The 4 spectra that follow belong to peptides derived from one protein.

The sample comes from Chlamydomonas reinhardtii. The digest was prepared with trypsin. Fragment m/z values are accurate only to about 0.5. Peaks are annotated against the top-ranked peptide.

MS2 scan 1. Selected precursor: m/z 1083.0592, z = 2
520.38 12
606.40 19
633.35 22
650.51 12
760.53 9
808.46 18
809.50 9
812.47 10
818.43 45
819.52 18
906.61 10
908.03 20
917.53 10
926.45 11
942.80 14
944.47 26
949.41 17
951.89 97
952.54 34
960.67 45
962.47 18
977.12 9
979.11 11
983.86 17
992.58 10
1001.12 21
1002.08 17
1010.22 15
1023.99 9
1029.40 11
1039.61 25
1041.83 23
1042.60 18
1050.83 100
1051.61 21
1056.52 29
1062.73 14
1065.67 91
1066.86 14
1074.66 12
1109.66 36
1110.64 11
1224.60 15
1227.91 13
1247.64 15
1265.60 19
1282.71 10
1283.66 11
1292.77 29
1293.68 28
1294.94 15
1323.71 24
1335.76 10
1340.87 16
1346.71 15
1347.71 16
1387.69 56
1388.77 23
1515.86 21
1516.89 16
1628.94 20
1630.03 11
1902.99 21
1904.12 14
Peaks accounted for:
m/z 808.46: y8
m/z 1109.66: y11
m/z 1224.60: y12
m/z 1387.69: y13
m/z 1628.94: y15
m/z 983.86: y18^2+
m/z 1056.52: b9
m/z 960.67: b18^2+
m/z 520.38: b5-NH3
m/z 760.53: b7-H2O
m/z 1039.61: b9-NH3
m/z 1902.99: b18-NH3
m/z 633.35: b6-NH3 or y6-NH3
m/z 650.51: y6 or b6
m/z 1010.22: b19^2+ or y19-H2O^2+
m/z 1515.86: y14 or b14
m/z 809.50: y8 isotope
m/z 1110.64: y11 isotope
m/z 1388.77: y13 isotope
m/z 1630.03: y15 isotope
m/z 1904.12: b18-NH3 isotope
Peptide call: QASHLLKYDSTLGTFAADVK
Confidence: 99%

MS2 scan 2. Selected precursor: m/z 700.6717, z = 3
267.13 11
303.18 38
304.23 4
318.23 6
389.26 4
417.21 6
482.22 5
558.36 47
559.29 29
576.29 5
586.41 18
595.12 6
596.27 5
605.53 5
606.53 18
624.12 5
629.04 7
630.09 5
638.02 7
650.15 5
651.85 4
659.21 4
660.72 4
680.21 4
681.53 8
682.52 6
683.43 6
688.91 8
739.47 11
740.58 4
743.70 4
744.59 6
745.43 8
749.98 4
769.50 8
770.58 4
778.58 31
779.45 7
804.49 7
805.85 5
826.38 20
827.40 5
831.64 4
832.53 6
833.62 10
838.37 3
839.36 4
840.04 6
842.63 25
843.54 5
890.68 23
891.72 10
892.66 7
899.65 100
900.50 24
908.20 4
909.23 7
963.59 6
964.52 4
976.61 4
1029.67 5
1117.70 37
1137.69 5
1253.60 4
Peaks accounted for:
m/z 303.18: y2
m/z 576.29: y5
m/z 739.47: y6
m/z 826.38: y7
m/z 749.98: y13^2+
m/z 778.58: y14^2+
m/z 842.63: y15^2+
m/z 318.23: b3
m/z 417.21: b4
m/z 1137.69: b11
m/z 638.02: b12^2+
m/z 681.53: b13^2+
m/z 899.65: b17^2+
m/z 558.36: y5-H2O
m/z 890.68: b17-H2O^2+
m/z 833.62: y15-H2O^2+ or b16-NH3^2+
m/z 740.58: y6 isotope
m/z 827.40: y7 isotope
Peptide call: FGIVKGTMTTTHSYTGDQR
Confidence: 99%

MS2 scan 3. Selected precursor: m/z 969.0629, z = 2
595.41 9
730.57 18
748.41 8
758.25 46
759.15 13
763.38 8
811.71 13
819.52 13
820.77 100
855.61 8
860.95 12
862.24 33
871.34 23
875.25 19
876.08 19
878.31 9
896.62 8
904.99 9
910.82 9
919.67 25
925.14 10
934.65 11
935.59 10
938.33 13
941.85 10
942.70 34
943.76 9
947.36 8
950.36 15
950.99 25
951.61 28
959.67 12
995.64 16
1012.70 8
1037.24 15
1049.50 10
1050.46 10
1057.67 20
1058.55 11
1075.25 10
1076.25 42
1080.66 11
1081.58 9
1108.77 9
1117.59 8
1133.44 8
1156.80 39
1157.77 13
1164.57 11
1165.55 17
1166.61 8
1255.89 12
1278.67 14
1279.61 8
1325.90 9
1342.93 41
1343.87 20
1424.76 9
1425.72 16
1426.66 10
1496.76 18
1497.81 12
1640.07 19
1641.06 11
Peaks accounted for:
m/z 730.57: y6
m/z 942.70: y8
m/z 1057.67: y9
m/z 1156.80: y10
m/z 1255.89: y11
m/z 1342.93: y12
m/z 1640.07: y15
m/z 820.77: y15^2+
m/z 871.34: y16^2+
m/z 919.67: y17^2+
m/z 595.41: b6
m/z 995.64: b10
m/z 1108.77: b11
m/z 1325.90: y12-NH3
m/z 862.24: y16-H2O^2+
m/z 943.76: y8 isotope
m/z 1058.55: y9 isotope
m/z 1157.77: y10 isotope
m/z 1343.87: y12 isotope
m/z 1641.06: y15 isotope
Peptide call: VPTPTVSVVDLVVQVEKK
Confidence: 99%

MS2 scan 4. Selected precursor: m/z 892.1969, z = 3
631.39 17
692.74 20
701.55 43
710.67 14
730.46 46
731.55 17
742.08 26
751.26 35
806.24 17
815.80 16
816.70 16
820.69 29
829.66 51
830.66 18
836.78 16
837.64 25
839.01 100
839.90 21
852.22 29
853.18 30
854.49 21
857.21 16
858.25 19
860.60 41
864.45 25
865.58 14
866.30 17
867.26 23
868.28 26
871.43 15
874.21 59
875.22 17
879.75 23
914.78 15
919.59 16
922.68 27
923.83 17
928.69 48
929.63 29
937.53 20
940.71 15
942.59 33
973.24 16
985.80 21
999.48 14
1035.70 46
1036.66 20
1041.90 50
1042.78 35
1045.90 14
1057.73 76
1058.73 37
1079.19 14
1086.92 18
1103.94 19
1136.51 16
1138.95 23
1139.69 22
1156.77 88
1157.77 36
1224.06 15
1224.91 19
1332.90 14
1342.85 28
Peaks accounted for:
m/z 631.39: y5
m/z 730.46: y6
m/z 829.66: y7
m/z 942.59: y8
m/z 1057.73: y9
m/z 1156.77: y10
m/z 1342.85: y12
m/z 820.69: y15^2+
m/z 919.59: y17^2+
m/z 1103.94: y20^2+
m/z 837.64: b8
m/z 1035.70: b10
m/z 1332.90: b13
m/z 710.67: b14^2+
m/z 867.26: b17^2+
m/z 973.24: b19^2+
m/z 1086.92: b21^2+
m/z 1136.51: b22^2+
m/z 701.55: b14-H2O^2+
m/z 858.25: b17-H2O^2+
m/z 914.78: b18-H2O^2+
m/z 731.55: y6 isotope
m/z 830.66: y7 isotope
m/z 1036.66: b10 isotope
m/z 1058.73: y9 isotope
m/z 1157.77: y10 isotope
Peptide call: LNGIALRVPTPTVSVVDLVVQVEKK
Confidence: 99%

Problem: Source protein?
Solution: Glyceraldehyde-3-phosphate dehydrogenase A, chloroplastic (GAPA, P50362).

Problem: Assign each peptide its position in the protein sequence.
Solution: QASHLLKYDSTLGTFAADVK (77-96), FGIVKGTMTTTHSYTGDQR (206-224), LNGIALRVPTPTVSVVDLVVQVEKK (265-289), VPTPTVSVVDLVVQVEKK (272-289).

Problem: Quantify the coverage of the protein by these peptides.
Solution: They cover 17% of the protein, 64 of its 374 residues.